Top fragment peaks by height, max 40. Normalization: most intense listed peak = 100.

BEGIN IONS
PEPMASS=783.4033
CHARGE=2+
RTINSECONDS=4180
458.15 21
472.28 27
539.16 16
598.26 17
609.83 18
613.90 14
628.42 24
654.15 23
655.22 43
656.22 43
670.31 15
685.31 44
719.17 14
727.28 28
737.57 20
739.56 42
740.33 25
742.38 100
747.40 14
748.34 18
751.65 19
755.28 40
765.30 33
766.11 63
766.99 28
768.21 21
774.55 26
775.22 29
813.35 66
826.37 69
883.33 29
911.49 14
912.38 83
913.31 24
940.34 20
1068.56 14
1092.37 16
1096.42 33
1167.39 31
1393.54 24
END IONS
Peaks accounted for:
* 598.26 = y4
* 654.15 = b6
* 655.22 = y5
* 670.31 = y12^2+
* 774.55 = parent-H2O^2+
* 911.49 = b9
* 912.38 = y8
* 913.31 = y8 M+1
Leading candidate: LLADQLGSLGYQC[Carbamidomethyl]K
Conf.: probable
Molecular formula: C68H112N18O22S | Precursor error: +0.1 ppm | Share of listed intensity explained: 20% | Cleavages seen: 4 of 13 | Protein: Sensor histidine kinase RcsC (rcsC, P0DMC5) | Location: 839-852 | Precursor neutral mass: 1564.792 Da | Order taken from the database: A3-L6, G7-L9, Y11-K14

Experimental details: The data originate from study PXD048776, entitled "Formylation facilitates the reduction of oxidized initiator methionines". Derived from Escherichia coli. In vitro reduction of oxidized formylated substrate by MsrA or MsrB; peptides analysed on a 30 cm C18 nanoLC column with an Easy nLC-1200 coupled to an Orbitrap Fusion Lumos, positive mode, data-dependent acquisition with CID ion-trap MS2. Sample details: method: C18 nanoLC, Orbitrap Fusion Lumos, positive mode, DDA CID. The digestion used trypsin. Fragmentation by CID. Expect fragment mass errors of up to 0.5 m/z.